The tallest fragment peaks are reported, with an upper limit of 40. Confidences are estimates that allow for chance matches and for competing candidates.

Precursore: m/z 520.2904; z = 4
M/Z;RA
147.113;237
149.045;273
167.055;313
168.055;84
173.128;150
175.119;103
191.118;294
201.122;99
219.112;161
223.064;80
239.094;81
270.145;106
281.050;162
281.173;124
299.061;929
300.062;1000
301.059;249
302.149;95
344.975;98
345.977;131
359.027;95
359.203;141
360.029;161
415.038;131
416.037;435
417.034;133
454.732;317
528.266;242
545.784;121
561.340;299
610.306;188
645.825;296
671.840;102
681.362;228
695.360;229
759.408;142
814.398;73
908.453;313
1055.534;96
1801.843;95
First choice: FRDSILRSDEAVKPFGLK - 90%
Calculated monoisotopic mass: 2077.1320 Da
Precursor mass error: +0.2 ppm
Share of listed intensity explained: 19%
Backbone bonds with an ion: 6 of 17
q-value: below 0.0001
Protein match: Fatty acid synthase (FASN, P49327)
Position in protein: 516-533
Precursor neutral mass: 2077.132 Da
Fragment annotation: 147.113 y1; 281.173 y5^2+; 545.784 b9^2+; 561.340 y5; 610.306 b10^2+; 645.825 b11^2+; 695.360 b12^2+; 759.408 b13^2+

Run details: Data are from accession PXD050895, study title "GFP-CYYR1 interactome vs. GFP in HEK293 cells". Organism: Homo sapiens. Recorded for this sample: strain: HEK293; material: cell lysate; extract: GFP-Trap affinity pull-down. Enzyme used for proteolysis: trypsin. Instrument and fragmentation method: Q Exactive HF-X, HCD.